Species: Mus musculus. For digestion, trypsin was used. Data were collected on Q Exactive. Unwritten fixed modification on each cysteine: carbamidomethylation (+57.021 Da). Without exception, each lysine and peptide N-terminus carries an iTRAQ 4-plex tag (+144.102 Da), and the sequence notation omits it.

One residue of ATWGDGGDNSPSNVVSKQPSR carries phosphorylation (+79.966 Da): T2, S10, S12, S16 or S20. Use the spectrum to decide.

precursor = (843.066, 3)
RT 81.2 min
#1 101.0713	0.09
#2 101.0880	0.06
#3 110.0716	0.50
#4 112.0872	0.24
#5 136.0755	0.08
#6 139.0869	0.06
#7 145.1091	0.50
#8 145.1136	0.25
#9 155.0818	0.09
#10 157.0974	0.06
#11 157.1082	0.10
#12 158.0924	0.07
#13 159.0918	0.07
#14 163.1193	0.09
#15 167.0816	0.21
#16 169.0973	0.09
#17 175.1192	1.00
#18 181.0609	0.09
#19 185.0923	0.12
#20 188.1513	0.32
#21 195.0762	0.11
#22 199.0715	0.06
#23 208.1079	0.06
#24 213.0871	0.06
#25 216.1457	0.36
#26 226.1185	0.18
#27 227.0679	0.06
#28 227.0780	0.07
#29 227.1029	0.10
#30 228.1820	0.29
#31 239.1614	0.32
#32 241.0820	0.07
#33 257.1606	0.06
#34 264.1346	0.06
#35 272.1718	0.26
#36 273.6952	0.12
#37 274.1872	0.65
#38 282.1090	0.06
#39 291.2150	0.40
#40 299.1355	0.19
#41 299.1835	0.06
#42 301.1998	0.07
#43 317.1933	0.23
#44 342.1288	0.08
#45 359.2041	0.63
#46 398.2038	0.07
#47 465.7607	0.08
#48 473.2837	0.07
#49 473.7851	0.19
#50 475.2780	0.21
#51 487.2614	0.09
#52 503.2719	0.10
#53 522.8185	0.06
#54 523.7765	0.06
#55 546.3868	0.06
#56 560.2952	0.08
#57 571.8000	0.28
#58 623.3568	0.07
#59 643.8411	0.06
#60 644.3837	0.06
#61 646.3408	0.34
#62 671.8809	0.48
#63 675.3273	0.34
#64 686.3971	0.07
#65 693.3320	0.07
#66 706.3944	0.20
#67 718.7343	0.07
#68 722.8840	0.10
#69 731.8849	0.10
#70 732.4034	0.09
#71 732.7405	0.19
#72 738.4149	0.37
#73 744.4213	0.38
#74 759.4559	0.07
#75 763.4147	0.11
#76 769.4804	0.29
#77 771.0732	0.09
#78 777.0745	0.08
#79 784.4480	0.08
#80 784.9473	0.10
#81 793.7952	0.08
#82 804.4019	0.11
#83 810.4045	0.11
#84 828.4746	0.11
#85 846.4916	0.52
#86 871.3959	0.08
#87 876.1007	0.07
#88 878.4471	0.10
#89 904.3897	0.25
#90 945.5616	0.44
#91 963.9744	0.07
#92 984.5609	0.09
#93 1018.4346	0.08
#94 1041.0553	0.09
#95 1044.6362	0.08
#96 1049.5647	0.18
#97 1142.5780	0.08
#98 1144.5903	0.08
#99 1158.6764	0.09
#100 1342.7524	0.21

The observation of y10 2+ at 623.3568, y11 2+ at 671.8809 and y11 at 1342.7524 is consistent with S10 and inconsistent with S12. There is a fit between y11 2+ at 671.8809, y6 at 846.4916 and y7 at 945.5616 and S10, and none between y11 2+ at 671.8809, y6 at 846.4916 and y7 at 945.5616 and S16. What is seen for b2 at 317.1933, b5 at 675.3273 and b8 at 904.3897 fits S10 and does not fit T2. Modified at S10: ATWGDGGDNS[+79.9663]PSNVVSKQPSR.

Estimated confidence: 0.99
Fragment ions: Imm-Q (101.0713); Imm-R-NH3 (112.0872); cleaved tag (145.1091); y1-H2O (157.1082); y1-NH3 (158.0924); Imm-W (159.0918); y1 (175.1192); a1 (188.1513); b1 (216.1457); int PSN (299.1355); b2-H2O (299.1835); b2 (317.1933); y3 (359.2041); int PSNV (398.2038); y7 2+ (473.2837); a3 (475.2780); y4 (487.2614); b3 (503.2719); y8 2+ (522.8185); b4 (560.2952); y10 2+ (623.3568); y11 2+ (671.8809); b5 (675.3273); y12-H3PO4 2+ (706.3944); y5 (759.4559); y13-H3PO4 2+ (763.4147); prec-H3PO4 3+ (810.4045); y6-H2O (828.4746); y6 (846.4916); b8 (904.3897); y7 (945.5616); y18-H3PO4 2+ (963.9744); b9 (1018.4346); y8 (1044.6362); y9 (1158.6764); y11 (1342.7524)